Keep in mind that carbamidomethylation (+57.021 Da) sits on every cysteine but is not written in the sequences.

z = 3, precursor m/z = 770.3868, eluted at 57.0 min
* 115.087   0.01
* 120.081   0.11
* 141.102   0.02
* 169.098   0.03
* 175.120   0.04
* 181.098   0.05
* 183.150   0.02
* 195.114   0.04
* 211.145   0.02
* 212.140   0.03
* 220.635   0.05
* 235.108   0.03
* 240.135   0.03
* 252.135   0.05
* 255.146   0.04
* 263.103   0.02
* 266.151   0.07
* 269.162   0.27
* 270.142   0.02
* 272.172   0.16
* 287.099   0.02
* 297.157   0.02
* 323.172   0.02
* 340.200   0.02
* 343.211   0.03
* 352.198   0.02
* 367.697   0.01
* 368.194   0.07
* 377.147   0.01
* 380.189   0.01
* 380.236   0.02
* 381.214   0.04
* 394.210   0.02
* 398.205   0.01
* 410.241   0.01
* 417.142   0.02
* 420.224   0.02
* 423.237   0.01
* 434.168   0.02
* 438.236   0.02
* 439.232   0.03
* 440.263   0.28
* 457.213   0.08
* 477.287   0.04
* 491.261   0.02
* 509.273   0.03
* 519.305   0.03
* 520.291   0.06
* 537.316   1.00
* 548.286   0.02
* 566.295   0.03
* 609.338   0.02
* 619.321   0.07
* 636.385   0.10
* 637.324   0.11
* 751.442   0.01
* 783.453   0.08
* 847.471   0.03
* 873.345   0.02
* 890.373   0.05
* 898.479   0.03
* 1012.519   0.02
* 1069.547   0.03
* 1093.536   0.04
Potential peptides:
#1 PTAPAAGAPLMDFGNDFVPPAPR, 99%
Modifications: none
Formula: C105H157N27O30S
Backbone bonds with an ion: 16 of 22
Protein: Reticulon-4 (RTN4, Q9NQC3)
Location: 69-91
Organism: Homo sapiens
Observed mass: 2308.139 Da
Order taken from the database: P1-A3, P4-A5, A8-L10, M11-D12
Ions assigned: 120.08: imm. F | 141.10: internal-AP-CO | 169.10: internal-AP | 175.12: y1 | 181.10: b2-H2O | 183.15: internal-PL-CO | 195.11: internal-PP | 211.15: internal-PL | 220.64: y4^2 | 235.11: internal-DF-CO | 240.14: internal-APA | 252.14: b3-H2O | 255.15: y2-NH3 | 263.10: internal-DF | 266.15: internal-PPA | 269.16: y5^2 | 270.14: b3 | 272.17: y2 | 287.10: internal-GND | 297.16: internal-PAAG | 343.21: y3 | 368.19: internal-PAAGA | 377.15: internal-NDF | 410.24: a5 | 420.22: b5-H2O | 423.24: y4-NH3 | 434.17: internal-DFGN | 438.24: b5 | 440.26: y4 | 457.21: internal-PLMD | 491.26: b6-H2O | 509.27: b6 | 520.29: y5-NH3 | 537.32: y5 | 548.29: b7-H2O | 566.30: b7 | 619.32: b8-H2O | 636.39: y6 | 783.45: y7 | 847.47: b10 | 898.48: y8 | 1012.52: y9 | 1069.55: y10 | 1093.54: b12

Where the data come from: This sample is of Homo sapiens origin. Fragmented using HCD.